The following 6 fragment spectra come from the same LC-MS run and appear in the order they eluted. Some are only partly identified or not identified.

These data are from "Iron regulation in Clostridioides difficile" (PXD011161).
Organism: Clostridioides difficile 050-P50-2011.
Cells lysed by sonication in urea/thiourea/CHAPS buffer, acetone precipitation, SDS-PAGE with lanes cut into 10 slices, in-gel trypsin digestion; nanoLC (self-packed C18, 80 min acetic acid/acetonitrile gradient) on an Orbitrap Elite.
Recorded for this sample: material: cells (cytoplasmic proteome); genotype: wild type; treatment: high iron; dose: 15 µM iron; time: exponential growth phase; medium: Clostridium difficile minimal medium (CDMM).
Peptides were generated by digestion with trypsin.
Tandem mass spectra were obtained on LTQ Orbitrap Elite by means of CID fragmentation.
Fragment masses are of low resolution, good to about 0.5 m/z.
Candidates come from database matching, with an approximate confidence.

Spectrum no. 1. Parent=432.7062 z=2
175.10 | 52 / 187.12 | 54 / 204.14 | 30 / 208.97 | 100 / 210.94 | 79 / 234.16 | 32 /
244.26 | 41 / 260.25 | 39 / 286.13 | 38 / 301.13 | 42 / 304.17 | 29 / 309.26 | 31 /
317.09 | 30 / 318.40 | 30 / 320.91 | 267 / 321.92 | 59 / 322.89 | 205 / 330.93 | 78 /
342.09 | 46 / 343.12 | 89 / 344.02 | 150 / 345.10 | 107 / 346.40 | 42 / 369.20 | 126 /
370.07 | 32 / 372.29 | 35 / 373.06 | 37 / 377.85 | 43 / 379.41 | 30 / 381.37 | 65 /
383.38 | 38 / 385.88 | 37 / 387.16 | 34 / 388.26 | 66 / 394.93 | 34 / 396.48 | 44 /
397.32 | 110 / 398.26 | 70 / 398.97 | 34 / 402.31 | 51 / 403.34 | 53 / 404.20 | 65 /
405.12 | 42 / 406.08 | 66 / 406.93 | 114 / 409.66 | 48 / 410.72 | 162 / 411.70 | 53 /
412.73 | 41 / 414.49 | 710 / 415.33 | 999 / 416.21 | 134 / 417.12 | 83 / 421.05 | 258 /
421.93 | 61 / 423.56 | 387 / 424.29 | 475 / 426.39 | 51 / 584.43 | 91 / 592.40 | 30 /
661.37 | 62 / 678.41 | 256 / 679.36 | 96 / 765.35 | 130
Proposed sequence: VSSNNESK [tentative]
Measured neutral mass: 863.398 Da
Fragment matches:
175.10 | 52 (unknown) / 187.12 | 54 (b_2) / 204.14 | 30 (unknown) / 208.97 | 100 (unknown) / 210.94 | 79 (unknown) / 234.16 | 32 (y_2) /
244.26 | 41 (unknown) / 260.25 | 39 (unknown) / 286.13 | 38 (unknown) / 301.13 | 42 (unknown) / 304.17 | 29 (unknown) / 309.26 | 31 (unknown) /
317.09 | 30 (unknown) / 318.40 | 30 (unknown) / 320.91 | 267 (unknown) / 321.92 | 59 (unknown) / 322.89 | 205 (unknown) / 330.93 | 78 (unknown) /
342.09 | 46 (unknown) / 343.12 | 89 (unknown) / 344.02 | 150 (unknown) / 345.10 | 107 (unknown) / 346.40 | 42 (unknown) / 369.20 | 126 (unknown) /
370.07 | 32 (unknown) / 372.29 | 35 (unknown) / 373.06 | 37 (unknown) / 377.85 | 43 (unknown) / 379.41 | 30 (unknown) / 381.37 | 65 (unknown) /
383.38 | 38 (unknown) / 385.88 | 37 (unknown) / 387.16 | 34 (unknown) / 388.26 | 66 (b_4) / 394.93 | 34 (unknown) / 396.48 | 44 (unknown) /
397.32 | 110 (unknown) / 398.26 | 70 (unknown) / 398.97 | 34 (unknown) / 402.31 | 51 (unknown) / 403.34 | 53 (unknown) / 404.20 | 65 (unknown) /
405.12 | 42 (unknown) / 406.08 | 66 (unknown) / 406.93 | 114 (unknown) / 409.66 | 48 (unknown) / 410.72 | 162 (unknown) / 411.70 | 53 (unknown) /
412.73 | 41 (unknown) / 414.49 | 710 (unknown) / 415.33 | 999 (unknown) / 416.21 | 134 (unknown) / 417.12 | 83 (unknown) / 421.05 | 258 (unknown) /
421.93 | 61 (unknown) / 423.56 | 387 (parent-H2O 2+) / 424.29 | 475 (unknown) / 426.39 | 51 (unknown) / 584.43 | 91 (unknown) / 592.40 | 30 (unknown) /
661.37 | 62 (unknown) / 678.41 | 256 (y_6) / 679.36 | 96 (y_6 13C) / 765.35 | 130 (y_7)

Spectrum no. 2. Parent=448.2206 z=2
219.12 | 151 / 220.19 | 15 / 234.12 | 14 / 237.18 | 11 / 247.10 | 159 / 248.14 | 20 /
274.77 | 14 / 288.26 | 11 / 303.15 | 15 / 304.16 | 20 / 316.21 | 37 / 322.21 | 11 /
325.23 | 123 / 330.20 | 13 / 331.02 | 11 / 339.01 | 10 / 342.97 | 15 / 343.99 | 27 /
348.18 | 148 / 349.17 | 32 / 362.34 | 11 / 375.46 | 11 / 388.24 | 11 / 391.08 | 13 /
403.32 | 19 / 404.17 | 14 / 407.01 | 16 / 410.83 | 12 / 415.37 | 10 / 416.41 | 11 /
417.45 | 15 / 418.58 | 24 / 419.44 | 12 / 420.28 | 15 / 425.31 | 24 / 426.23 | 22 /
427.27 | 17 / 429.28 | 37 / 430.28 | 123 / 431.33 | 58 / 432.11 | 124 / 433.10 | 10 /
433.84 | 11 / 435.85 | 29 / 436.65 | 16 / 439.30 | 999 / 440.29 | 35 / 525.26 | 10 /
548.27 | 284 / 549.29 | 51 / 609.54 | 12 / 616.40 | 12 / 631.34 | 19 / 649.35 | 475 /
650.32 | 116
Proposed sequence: FVTPERM[Oxidation] [speculative]
Measured neutral mass: 894.427 Da
Fragment matches:
219.12 | 151 (a_2) / 220.19 | 15 (unknown) / 234.12 | 14 (unknown) / 237.18 | 11 (unknown) / 247.10 | 159 (b_2) / 248.14 | 20 (unknown) /
274.77 | 14 (unknown) / 288.26 | 11 (unknown) / 303.15 | 15 (unknown) / 304.16 | 20 (y_2-H2O) / 316.21 | 37 (unknown) / 322.21 | 11 (unknown) /
325.23 | 123 (y_5 2+) / 330.20 | 13 (unknown) / 331.02 | 11 (unknown) / 339.01 | 10 (unknown) / 342.97 | 15 (unknown) / 343.99 | 27 (unknown) /
348.18 | 148 (b_3) / 349.17 | 32 (unknown) / 362.34 | 11 (unknown) / 375.46 | 11 (unknown) / 388.24 | 11 (unknown) / 391.08 | 13 (unknown) /
403.32 | 19 (unknown) / 404.17 | 14 (unknown) / 407.01 | 16 (unknown) / 410.83 | 12 (unknown) / 415.37 | 10 (unknown) / 416.41 | 11 (unknown) /
417.45 | 15 (unknown) / 418.58 | 24 (unknown) / 419.44 | 12 (unknown) / 420.28 | 15 (unknown) / 425.31 | 24 (unknown) / 426.23 | 22 (unknown) /
427.27 | 17 (unknown) / 429.28 | 37 (unknown) / 430.28 | 123 (unknown) / 431.33 | 58 (unknown) / 432.11 | 124 (unknown) / 433.10 | 10 (unknown) /
433.84 | 11 (unknown) / 435.85 | 29 (unknown) / 436.65 | 16 (unknown) / 439.30 | 999 (parent-H2O 2+) / 440.29 | 35 (unknown) / 525.26 | 10 (unknown) /
548.27 | 284 (y_4) / 549.29 | 51 (y_4 13C) / 609.54 | 12 (unknown) / 616.40 | 12 (unknown) / 631.34 | 19 (unknown) / 649.35 | 475 (y_5) /
650.32 | 116 (y_5 13C)

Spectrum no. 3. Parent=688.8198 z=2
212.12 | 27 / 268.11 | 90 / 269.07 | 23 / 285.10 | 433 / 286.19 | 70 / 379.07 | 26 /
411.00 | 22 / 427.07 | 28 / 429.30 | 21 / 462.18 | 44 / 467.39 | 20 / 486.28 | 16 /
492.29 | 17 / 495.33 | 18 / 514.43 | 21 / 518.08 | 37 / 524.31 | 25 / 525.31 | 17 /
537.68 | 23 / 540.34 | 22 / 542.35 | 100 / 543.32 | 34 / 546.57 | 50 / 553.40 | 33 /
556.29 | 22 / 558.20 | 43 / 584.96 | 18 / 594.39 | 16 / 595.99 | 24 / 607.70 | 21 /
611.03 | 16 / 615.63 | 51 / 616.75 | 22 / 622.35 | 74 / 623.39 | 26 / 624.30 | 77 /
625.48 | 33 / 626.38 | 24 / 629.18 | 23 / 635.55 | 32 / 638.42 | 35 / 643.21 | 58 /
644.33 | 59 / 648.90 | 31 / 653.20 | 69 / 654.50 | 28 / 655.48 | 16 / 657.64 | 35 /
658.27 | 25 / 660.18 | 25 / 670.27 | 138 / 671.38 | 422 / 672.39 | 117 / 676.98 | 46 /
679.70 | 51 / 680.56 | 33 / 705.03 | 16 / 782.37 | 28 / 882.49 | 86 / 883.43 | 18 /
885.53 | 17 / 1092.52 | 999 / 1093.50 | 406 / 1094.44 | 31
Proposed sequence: FHPITSSDESEK [firm]
Molecular formula: C59H89N15O23
Mass error: -0.4 ppm
Intensity explained: 48%
Cleavages seen: 3 of 11
Protein match: Magnesium transport protein MgtC (sapB_3, A0A9X8RME9)
Measured neutral mass: 1375.625 Da
Fragment matches:
212.12 | 27 (unknown) / 268.11 | 90 (b_2-NH3) / 269.07 | 23 (unknown) / 285.10 | 433 (b_2) / 286.19 | 70 (unknown) / 379.07 | 26 (unknown) /
411.00 | 22 (unknown) / 427.07 | 28 (unknown) / 429.30 | 21 (unknown) / 462.18 | 44 (unknown) / 467.39 | 20 (unknown) / 486.28 | 16 (unknown) /
492.29 | 17 (y_4) / 495.33 | 18 (b_4) / 514.43 | 21 (unknown) / 518.08 | 37 (unknown) / 524.31 | 25 (unknown) / 525.31 | 17 (unknown) /
537.68 | 23 (unknown) / 540.34 | 22 (unknown) / 542.35 | 100 (b_10-H2O 2+) / 543.32 | 34 (unknown) / 546.57 | 50 (unknown) / 553.40 | 33 (unknown) /
556.29 | 22 (unknown) / 558.20 | 43 (unknown) / 584.96 | 18 (unknown) / 594.39 | 16 (unknown) / 595.99 | 24 (unknown) / 607.70 | 21 (unknown) /
611.03 | 16 (unknown) / 615.63 | 51 (unknown) / 616.75 | 22 (unknown) / 622.35 | 74 (unknown) / 623.39 | 26 (unknown) / 624.30 | 77 (unknown) /
625.48 | 33 (unknown) / 626.38 | 24 (unknown) / 629.18 | 23 (unknown) / 635.55 | 32 (unknown) / 638.42 | 35 (unknown) / 643.21 | 58 (unknown) /
644.33 | 59 (unknown) / 648.90 | 31 (unknown) / 653.20 | 69 (unknown) / 654.50 | 28 (unknown) / 655.48 | 16 (unknown) / 657.64 | 35 (unknown) /
658.27 | 25 (unknown) / 660.18 | 25 (unknown) / 670.27 | 138 (unknown) / 671.38 | 422 (unknown) / 672.39 | 117 (unknown) / 676.98 | 46 (unknown) /
679.70 | 51 (unknown) / 680.56 | 33 (unknown) / 705.03 | 16 (unknown) / 782.37 | 28 (unknown) / 882.49 | 86 (y_8) / 883.43 | 18 (y_8 13C) /
885.53 | 17 (unknown) / 1092.52 | 999 (y_10) / 1093.50 | 406 (y_10 13C) / 1094.44 | 31 (unknown)

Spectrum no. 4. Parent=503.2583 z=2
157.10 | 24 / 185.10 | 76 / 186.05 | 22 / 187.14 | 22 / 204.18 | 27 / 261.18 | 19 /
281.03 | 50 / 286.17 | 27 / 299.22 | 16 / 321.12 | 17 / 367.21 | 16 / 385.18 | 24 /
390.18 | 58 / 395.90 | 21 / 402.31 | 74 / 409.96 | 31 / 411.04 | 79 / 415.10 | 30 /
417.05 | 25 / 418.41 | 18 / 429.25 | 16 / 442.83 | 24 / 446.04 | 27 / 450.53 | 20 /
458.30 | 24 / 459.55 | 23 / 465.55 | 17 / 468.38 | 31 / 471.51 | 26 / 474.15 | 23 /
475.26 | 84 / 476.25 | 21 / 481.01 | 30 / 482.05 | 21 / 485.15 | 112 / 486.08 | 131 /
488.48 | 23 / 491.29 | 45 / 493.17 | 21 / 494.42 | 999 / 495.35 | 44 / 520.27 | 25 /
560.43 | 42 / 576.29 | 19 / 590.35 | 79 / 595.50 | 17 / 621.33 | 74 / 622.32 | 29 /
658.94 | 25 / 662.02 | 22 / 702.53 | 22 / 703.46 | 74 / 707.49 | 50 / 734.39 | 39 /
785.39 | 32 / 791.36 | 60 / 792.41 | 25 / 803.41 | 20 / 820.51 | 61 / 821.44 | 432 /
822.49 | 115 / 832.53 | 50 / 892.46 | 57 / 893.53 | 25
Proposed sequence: IASLTDEEK [fair]
Measured neutral mass: 1004.502 Da
Fragment matches:
157.10 | 24 (a_2) / 185.10 | 76 (b_2) / 186.05 | 22 (unknown) / 187.14 | 22 (unknown) / 204.18 | 27 (unknown) / 261.18 | 19 (unknown) /
281.03 | 50 (unknown) / 286.17 | 27 (unknown) / 299.22 | 16 (unknown) / 321.12 | 17 (unknown) / 367.21 | 16 (unknown) / 385.18 | 24 (b_4) /
390.18 | 58 (unknown) / 395.90 | 21 (unknown) / 402.31 | 74 (unknown) / 409.96 | 31 (unknown) / 411.04 | 79 (unknown) / 415.10 | 30 (unknown) /
417.05 | 25 (unknown) / 418.41 | 18 (unknown) / 429.25 | 16 (unknown) / 442.83 | 24 (unknown) / 446.04 | 27 (unknown) / 450.53 | 20 (unknown) /
458.30 | 24 (a_5) / 459.55 | 23 (unknown) / 465.55 | 17 (unknown) / 468.38 | 31 (b_5-H2O) / 471.51 | 26 (unknown) / 474.15 | 23 (unknown) /
475.26 | 84 (unknown) / 476.25 | 21 (unknown) / 481.01 | 30 (unknown) / 482.05 | 21 (unknown) / 485.15 | 112 (unknown) / 486.08 | 131 (unknown) /
488.48 | 23 (unknown) / 491.29 | 45 (unknown) / 493.17 | 21 (unknown) / 494.42 | 999 (parent-H2O 2+) / 495.35 | 44 (unknown) / 520.27 | 25 (y_4) /
560.43 | 42 (unknown) / 576.29 | 19 (unknown) / 590.35 | 79 (unknown) / 595.50 | 17 (unknown) / 621.33 | 74 (y_5) / 622.32 | 29 (y_5 13C) /
658.94 | 25 (unknown) / 662.02 | 22 (unknown) / 702.53 | 22 (unknown) / 703.46 | 74 (unknown) / 707.49 | 50 (unknown) / 734.39 | 39 (y_6) /
785.39 | 32 (unknown) / 791.36 | 60 (unknown) / 792.41 | 25 (unknown) / 803.41 | 20 (y_7-H2O) / 820.51 | 61 (unknown) / 821.44 | 432 (y_7) /
822.49 | 115 (y_7 13C) / 832.53 | 50 (unknown) / 892.46 | 57 (y_8) / 893.53 | 25 (y_8 13C)

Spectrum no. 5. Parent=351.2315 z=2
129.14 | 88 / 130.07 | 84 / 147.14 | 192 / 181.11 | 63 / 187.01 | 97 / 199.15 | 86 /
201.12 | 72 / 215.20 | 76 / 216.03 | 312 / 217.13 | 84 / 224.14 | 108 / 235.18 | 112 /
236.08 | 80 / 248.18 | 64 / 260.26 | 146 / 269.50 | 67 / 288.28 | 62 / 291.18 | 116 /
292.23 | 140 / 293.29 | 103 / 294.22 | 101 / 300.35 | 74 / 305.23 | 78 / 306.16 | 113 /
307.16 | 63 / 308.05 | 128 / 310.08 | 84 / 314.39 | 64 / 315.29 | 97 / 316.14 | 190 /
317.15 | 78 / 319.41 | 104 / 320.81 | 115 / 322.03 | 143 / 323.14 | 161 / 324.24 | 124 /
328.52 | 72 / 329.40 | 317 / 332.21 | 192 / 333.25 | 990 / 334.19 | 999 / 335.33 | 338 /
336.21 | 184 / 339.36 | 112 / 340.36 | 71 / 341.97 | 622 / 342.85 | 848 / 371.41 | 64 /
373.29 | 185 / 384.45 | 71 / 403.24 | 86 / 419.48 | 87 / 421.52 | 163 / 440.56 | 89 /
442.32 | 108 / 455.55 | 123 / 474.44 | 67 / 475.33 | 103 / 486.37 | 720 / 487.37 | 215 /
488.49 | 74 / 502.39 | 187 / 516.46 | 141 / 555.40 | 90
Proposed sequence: AGLSILK [speculative]; alternatively AGISIIK [speculative]; alternatively GTIGIIK [speculative]
Measured neutral mass: 700.448 Da
Fragment matches for the leading candidate:
129.14 | 88 (b_2) / 130.07 | 84 (unknown) / 147.14 | 192 (y_1) / 181.11 | 63 (unknown) / 187.01 | 97 (unknown) / 199.15 | 86 (unknown) /
201.12 | 72 (unknown) / 215.20 | 76 (unknown) / 216.03 | 312 (unknown) / 217.13 | 84 (unknown) / 224.14 | 108 (b_3-H2O) / 235.18 | 112 (unknown) /
236.08 | 80 (unknown) / 248.18 | 64 (unknown) / 260.26 | 146 (y_2) / 269.50 | 67 (unknown) / 288.28 | 62 (unknown) / 291.18 | 116 (unknown) /
292.23 | 140 (unknown) / 293.29 | 103 (unknown) / 294.22 | 101 (unknown) / 300.35 | 74 (unknown) / 305.23 | 78 (unknown) / 306.16 | 113 (unknown) /
307.16 | 63 (unknown) / 308.05 | 128 (unknown) / 310.08 | 84 (unknown) / 314.39 | 64 (unknown) / 315.29 | 97 (unknown) / 316.14 | 190 (unknown) /
317.15 | 78 (unknown) / 319.41 | 104 (unknown) / 320.81 | 115 (unknown) / 322.03 | 143 (unknown) / 323.14 | 161 (unknown) / 324.24 | 124 (unknown) /
328.52 | 72 (unknown) / 329.40 | 317 (b_4) / 332.21 | 192 (unknown) / 333.25 | 990 (unknown) / 334.19 | 999 (unknown) / 335.33 | 338 (unknown) /
336.21 | 184 (unknown) / 339.36 | 112 (unknown) / 340.36 | 71 (unknown) / 341.97 | 622 (parent-H2O 2+) / 342.85 | 848 (unknown) / 371.41 | 64 (unknown) /
373.29 | 185 (y_3) / 384.45 | 71 (unknown) / 403.24 | 86 (unknown) / 419.48 | 87 (unknown) / 421.52 | 163 (unknown) / 440.56 | 89 (unknown) /
442.32 | 108 (b_5) / 455.55 | 123 (unknown) / 474.44 | 67 (unknown) / 475.33 | 103 (unknown) / 486.37 | 720 (unknown) / 487.37 | 215 (unknown) /
488.49 | 74 (unknown) / 502.39 | 187 (unknown) / 516.46 | 141 (unknown) / 555.40 | 90 (b_6)

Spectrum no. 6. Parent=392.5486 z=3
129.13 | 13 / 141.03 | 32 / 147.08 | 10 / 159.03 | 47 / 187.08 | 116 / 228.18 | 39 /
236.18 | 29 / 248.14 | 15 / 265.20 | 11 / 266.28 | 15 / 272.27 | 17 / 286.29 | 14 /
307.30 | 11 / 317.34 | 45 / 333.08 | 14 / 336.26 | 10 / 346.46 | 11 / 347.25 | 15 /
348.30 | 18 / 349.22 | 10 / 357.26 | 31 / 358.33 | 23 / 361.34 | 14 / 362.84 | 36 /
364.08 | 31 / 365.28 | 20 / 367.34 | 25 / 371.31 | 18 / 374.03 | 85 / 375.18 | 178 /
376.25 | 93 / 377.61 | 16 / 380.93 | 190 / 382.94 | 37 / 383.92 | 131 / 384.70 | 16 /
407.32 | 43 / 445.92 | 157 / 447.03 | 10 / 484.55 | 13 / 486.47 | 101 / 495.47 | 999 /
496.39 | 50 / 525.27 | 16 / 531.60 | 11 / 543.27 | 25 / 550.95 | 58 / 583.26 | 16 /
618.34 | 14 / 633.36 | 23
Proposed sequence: GEVKEPEFIK [firm]
Molecular formula: C54H86N12O17
Mass error: +0.5 ppm
Intensity explained: 55%
Cleavages seen: 5 of 9
Measured neutral mass: 1174.624 Da
Fragment matches:
129.13 | 13 (unknown) / 141.03 | 32 (unknown) / 147.08 | 10 (unknown) / 159.03 | 47 (a_2) / 187.08 | 116 (b_2) / 228.18 | 39 (unknown) /
236.18 | 29 (unknown) / 248.14 | 15 (unknown) / 265.20 | 11 (unknown) / 266.28 | 15 (unknown) / 272.27 | 17 (unknown) / 286.29 | 14 (unknown) /
307.30 | 11 (unknown) / 317.34 | 45 (y_5 2+) / 333.08 | 14 (unknown) / 336.26 | 10 (unknown) / 346.46 | 11 (unknown) / 347.25 | 15 (unknown) /
348.30 | 18 (unknown) / 349.22 | 10 (unknown) / 357.26 | 31 (unknown) / 358.33 | 23 (unknown) / 361.34 | 14 (unknown) / 362.84 | 36 (unknown) /
364.08 | 31 (unknown) / 365.28 | 20 (unknown) / 367.34 | 25 (unknown) / 371.31 | 18 (unknown) / 374.03 | 85 (y_9 3+) / 375.18 | 178 (unknown) /
376.25 | 93 (unknown) / 377.61 | 16 (unknown) / 380.93 | 190 (unknown) / 382.94 | 37 (unknown) / 383.92 | 131 (unknown) / 384.70 | 16 (unknown) /
407.32 | 43 (y_3) / 445.92 | 157 (y_7 2+) / 447.03 | 10 (unknown) / 484.55 | 13 (unknown) / 486.47 | 101 (y_8-H2O 2+) / 495.47 | 999 (y_8 2+) /
496.39 | 50 (unknown) / 525.27 | 16 (unknown) / 531.60 | 11 (unknown) / 543.27 | 25 (b_5) / 550.95 | 58 (unknown) / 583.26 | 16 (unknown) /
618.34 | 14 (unknown) / 633.36 | 23 (y_5)